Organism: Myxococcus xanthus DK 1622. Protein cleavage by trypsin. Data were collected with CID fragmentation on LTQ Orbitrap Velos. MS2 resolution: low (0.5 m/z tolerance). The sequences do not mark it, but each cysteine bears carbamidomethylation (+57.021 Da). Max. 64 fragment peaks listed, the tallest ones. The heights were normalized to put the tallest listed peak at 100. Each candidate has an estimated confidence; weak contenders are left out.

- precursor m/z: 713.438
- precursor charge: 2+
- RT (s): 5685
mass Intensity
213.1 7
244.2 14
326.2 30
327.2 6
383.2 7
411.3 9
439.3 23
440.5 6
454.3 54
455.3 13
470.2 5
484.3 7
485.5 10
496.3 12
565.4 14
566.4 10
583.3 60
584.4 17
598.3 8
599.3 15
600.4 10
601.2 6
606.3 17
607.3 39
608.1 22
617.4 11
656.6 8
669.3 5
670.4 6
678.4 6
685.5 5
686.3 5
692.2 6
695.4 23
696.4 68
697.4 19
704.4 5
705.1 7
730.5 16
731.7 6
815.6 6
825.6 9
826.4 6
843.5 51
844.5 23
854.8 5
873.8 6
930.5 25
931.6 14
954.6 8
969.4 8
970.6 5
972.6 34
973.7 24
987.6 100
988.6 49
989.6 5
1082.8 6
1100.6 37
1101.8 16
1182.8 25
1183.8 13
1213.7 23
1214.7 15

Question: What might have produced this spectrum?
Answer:
1. IVLIGSFLEPLPK (near certain, 99%)

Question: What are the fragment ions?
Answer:
  244.2 y2
  454.3 y4
  583.3 y5
  696.4 y6
  843.5 y7
  930.5 y8
  987.6 y9
  1100.6 y10
  1213.7 y11
  607.3 y11++
  213.1 b2
  326.2 b3
  439.3 b4
  496.3 b5
  730.5 b7
  972.6 b9
  1182.8 b11
  678.4 y6-H2O
  485.5 y9-H2O++
  565.4 b6-H2O
  954.6 b9-H2O
  411.3 a4
  815.6 a8
  704.4 parent-H2O++
  440.5 b4 iso1
  455.3 y4 iso1
  584.4 y5 iso1
  697.4 y6 iso1
  844.5 y7 iso1
  931.6 y8 iso1
  973.7 b9 iso1
  988.6 y9 iso1
  1101.8 y10 iso1
  1183.8 b11 iso1
  1214.7 y11 iso1

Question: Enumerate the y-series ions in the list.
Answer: y2, y4, y5, y6, y7, y8, y9, y10 and y11.

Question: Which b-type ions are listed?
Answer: b2, b3, b4, b5, b7, b9 and b11.

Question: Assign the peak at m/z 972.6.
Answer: The ion observed at m/z 972.6 is b9. It represents the first 9 residues (IVLIGSFLE), charge 1+.